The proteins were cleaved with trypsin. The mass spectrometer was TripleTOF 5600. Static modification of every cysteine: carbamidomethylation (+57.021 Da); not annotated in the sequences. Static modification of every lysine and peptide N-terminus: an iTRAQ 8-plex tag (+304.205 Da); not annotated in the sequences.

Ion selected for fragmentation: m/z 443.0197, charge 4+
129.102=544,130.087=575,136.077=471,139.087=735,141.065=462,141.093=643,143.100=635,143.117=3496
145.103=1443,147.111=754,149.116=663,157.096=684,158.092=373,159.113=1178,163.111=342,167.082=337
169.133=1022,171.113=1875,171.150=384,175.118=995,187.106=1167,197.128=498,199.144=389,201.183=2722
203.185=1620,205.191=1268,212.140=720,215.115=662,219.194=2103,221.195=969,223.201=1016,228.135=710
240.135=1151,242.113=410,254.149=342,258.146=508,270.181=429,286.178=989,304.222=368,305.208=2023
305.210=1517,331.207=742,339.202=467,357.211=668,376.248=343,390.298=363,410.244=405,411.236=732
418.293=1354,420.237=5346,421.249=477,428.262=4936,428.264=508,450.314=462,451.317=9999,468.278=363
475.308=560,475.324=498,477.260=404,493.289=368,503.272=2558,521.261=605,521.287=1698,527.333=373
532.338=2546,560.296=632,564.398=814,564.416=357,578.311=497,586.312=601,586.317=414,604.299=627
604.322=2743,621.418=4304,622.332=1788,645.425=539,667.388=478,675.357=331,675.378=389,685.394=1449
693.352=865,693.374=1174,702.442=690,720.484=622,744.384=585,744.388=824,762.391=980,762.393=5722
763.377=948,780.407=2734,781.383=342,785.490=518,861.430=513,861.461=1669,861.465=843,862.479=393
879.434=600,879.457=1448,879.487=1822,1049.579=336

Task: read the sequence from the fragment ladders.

With a charge of 4+, the precursor at m/z 443.0197 amounts to 1768.050 Da as a neutral molecule.

From a start of water plus a proton (19.018), the y ions read from the C-terminal end:
y1 451.317: +432.299 = K(+304.21)
y2 564.398: +113.081 = L/I
y3 621.418: +57.020 = G
y4 720.484: +99.066 = V
Between the last y ion and the whole peptide (MH+): 1048.57 = unidentified residues

b ions, from the N-terminus, starting at a proton (1.007):
b1 420.237: +419.230 = D with the terminal +304.21
b2 521.287: +101.050 = T
b3 622.332: +101.045 = T
b4 693.374: +71.042 = A
b5 780.407: +87.033 = S
b6 879.487: +99.080 = V
b8 1049.579: +170.092 = possibly A + V, or G + L/I (order not shown)

What the steps support is DTTASV<170.092>VGLK; they leave the rest open. Each L may be isoleucine.

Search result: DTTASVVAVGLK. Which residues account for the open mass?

- VA: calculated 170.106, observed 170.092
The peptide's calculated mass is 1768.056 Da.

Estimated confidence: confident, 99%
Peak assignments:
- 228.135: AVG internal
- 240.135: ASV-H2O internal
- 258.146: ASV internal
- 270.181: VVA internal
- 286.178: SVV internal
- 305.210: intact tag
- 357.211: ASVV internal
- 420.237: b1
- 451.317: y1
- 493.289: a2
- 503.272: b2-H2O
- 521.287: b2
- 564.398: y2
- 604.322: b3-H2O
- 621.418: y3
- 622.332: b3
- 675.357: b4-H2O
- 693.374: b4
- 720.484: y4
- 762.393: b5-H2O
- 780.407: b5
- 861.461: b6-H2O
- 879.487: b6
- 1049.579: b8